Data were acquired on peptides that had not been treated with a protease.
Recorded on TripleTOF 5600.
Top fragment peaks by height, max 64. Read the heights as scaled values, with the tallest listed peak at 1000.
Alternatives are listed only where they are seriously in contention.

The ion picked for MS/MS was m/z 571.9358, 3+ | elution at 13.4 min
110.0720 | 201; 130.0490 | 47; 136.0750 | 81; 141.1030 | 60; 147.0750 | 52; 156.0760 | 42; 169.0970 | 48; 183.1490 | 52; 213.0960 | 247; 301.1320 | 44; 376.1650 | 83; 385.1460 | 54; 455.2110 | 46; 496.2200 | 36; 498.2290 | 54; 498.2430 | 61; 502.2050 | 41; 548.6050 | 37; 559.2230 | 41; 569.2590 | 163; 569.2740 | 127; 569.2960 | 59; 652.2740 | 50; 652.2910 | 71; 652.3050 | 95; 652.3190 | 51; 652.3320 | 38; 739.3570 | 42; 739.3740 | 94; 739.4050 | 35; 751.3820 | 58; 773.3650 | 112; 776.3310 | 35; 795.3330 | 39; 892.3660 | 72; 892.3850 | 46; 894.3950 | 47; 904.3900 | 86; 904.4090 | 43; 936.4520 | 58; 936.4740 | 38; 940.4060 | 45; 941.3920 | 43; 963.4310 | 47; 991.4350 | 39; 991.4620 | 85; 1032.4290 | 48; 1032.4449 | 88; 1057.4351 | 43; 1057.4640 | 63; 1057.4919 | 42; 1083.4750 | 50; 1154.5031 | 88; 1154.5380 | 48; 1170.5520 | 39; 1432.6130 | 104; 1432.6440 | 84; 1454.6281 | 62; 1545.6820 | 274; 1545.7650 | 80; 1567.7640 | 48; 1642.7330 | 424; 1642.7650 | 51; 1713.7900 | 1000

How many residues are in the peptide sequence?
The peptide has 16 residues.

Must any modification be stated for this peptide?
None to report.

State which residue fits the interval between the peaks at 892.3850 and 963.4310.
The difference is 71.0460, which corresponds to alanine (A), residue mass 71.0371.

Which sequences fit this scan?
APLEDDHGGAVYIYHG
Confidence: 0.99

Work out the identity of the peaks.
precursor	1713.7900
y14	1545.6820
y2	213.0960
immonium H	110.0720
y14++	773.3650
y13	1432.6130
y5	652.3050
y3	376.1650
immonium Y	136.0750
y12++	652.2910
a2	141.1030
y6	751.3820
y9	936.4520
y15	1642.7650
b2	169.0970
b10	963.4310
b9	892.3850
y11-H2O	1170.5520

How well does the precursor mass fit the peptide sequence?
Computed m/z 571.9338, giving +3.6 ppm error.

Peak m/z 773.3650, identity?
The annotation at m/z 773.3650 is y14++, which stands for the last 14 residues (LEDDHGGAVYIYHG), charge 2+.

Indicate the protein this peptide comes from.
Integrin alpha-1 (ITGA1, P56199), residues 593 to 608.